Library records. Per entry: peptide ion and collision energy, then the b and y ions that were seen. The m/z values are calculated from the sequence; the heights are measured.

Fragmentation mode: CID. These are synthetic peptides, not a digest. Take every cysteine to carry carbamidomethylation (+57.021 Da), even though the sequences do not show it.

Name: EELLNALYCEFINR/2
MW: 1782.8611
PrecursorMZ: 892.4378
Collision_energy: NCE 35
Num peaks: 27
289.162 10 y2
372.177 7 b3
402.246 13 y3
485.261 4 b4
549.314 26 y4
557.771 2 y8^2
599.304 5 b5
650.311 2 y10^2
670.341 15 b6
678.357 18 y5
706.853 7 y11^2
763.395 11 y12^2
783.425 16 b7
827.917 2 y13^2
838.388 62 y6
946.488 10 b8
1001.451 100 y7
1106.519 5 b9
1114.535 50 y8
1185.572 31 y9
1235.561 9 b10
1299.615 39 y10
1382.630 10 b11
1412.699 7 y11
1495.714 13 b12
1525.783 1 y12
1609.757 4 b13

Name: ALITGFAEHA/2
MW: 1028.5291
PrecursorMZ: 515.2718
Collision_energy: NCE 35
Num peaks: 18
185.128 25 b2
227.114 6 y2
298.213 21 b3
316.145 2 y6^2
356.156 6 y3
399.260 37 b4
423.211 61 y8^2
427.194 16 y4
456.282 63 b5
470.748 10 b9^2
479.753 6 y9^2
574.262 22 y5
603.350 9 b6
631.283 69 y6
674.387 10 b7
732.331 100 y7
803.430 14 b8
845.415 59 y8

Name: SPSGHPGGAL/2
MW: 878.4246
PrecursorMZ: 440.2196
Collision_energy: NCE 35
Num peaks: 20
132.102 6 y1
185.092 44 b2
203.139 6 y2
260.160 1 y3
272.124 4 b3
282.132 1 b6^2
339.154 12 b8^2
348.177 16 y8^2
374.672 47 b9^2
396.704 100 y9^2
414.235 66 y5
466.204 30 b5
551.294 3 y6
563.257 2 b6
608.315 22 y7
620.279 4 b7
677.300 25 b8
695.347 87 y8
748.337 28 b9
792.400 3 y9

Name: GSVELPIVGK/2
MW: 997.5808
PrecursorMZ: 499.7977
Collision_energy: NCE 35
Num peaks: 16
204.134 22 y2
244.129 8 b3
303.203 14 y3
373.172 24 b4
416.287 2 y4
427.771 100 y8^2
471.287 13 y9^2
486.256 43 b5
513.340 74 y5
583.309 1 b6
626.424 58 y6
696.393 10 b7
755.466 82 y7
795.461 34 b8
852.483 2 b9
854.535 6 y8

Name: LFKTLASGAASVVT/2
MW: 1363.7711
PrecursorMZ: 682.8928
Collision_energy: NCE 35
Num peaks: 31
219.134 14 y2
261.160 3 b2
318.202 4 y3
381.231 2 b7^2
389.255 7 b3
405.234 5 y4
445.261 2 b9^2
476.271 7 y5
480.779 4 b10^2
490.302 6 b4
524.295 6 b11^2
547.309 4 y6
552.817 5 y12^2
573.830 32 b12^2
603.386 30 b5
604.330 17 y7
623.364 100 b13^2
626.351 7 y13^2
674.424 37 b6
691.362 7 y8
761.456 22 b7
762.399 26 y9
818.477 5 b8
875.483 3 y10
889.514 27 b9
960.551 29 b10
976.531 11 y11
1047.583 22 b11
1104.626 13 y12
1146.652 63 b12
1245.720 4 b13

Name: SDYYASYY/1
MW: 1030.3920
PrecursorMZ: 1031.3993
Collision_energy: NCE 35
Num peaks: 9
345.145 3 y2
366.130 3 b3
503.214 4 y4
529.193 4 b4
600.230 26 b5
666.277 6 y5
687.262 28 b6
829.340 4 y6
850.325 100 b7

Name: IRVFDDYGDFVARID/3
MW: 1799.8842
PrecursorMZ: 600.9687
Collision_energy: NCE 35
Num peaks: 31
247.129 10 y2
270.192 1 b2
287.171 3 y5^2
360.706 10 y6^2
373.695 1 b6^2
403.230 17 y3
418.219 3 y7^2
446.730 4 y8^2
455.227 6 b7^2
474.267 100 y4
483.738 4 b8^2
516.329 2 b4
528.261 3 y9^2
541.251 30 b9^2
573.336 53 y5
585.775 4 y10^2
614.785 26 b10^2
631.356 2 b5
643.288 2 y11^2
664.320 72 b11^2
699.838 24 b12^2
720.404 12 y6
746.383 3 b6
777.889 97 b13^2
834.431 92 b14^2
835.431 22 y7
892.452 4 y8
909.446 4 b7
966.468 3 b8
1081.495 11 b9
1228.563 5 b10

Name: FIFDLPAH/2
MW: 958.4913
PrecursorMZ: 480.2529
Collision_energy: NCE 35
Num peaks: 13
227.114 1 y2
261.160 35 b2
324.167 7 y3
350.177 6 y6^2
406.719 1 y7^2
408.228 5 b3
437.251 7 y4
523.255 3 b4
552.278 11 y5
636.339 4 b5
699.346 100 y6
733.392 2 b6
812.430 1 y7

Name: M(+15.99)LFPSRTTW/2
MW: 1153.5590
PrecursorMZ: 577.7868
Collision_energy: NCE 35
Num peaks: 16
205.097 8 y1
261.127 32 b2
306.145 2 y2
374.694 2 b6^2
407.193 2 y3
408.195 62 b3
447.727 6 y7^2
475.742 10 b8^2
505.248 1 b4
563.294 2 y4
650.326 2 y5
747.378 100 y6
748.381 34 b6
849.429 3 b7
894.447 28 y7
950.476 29 b8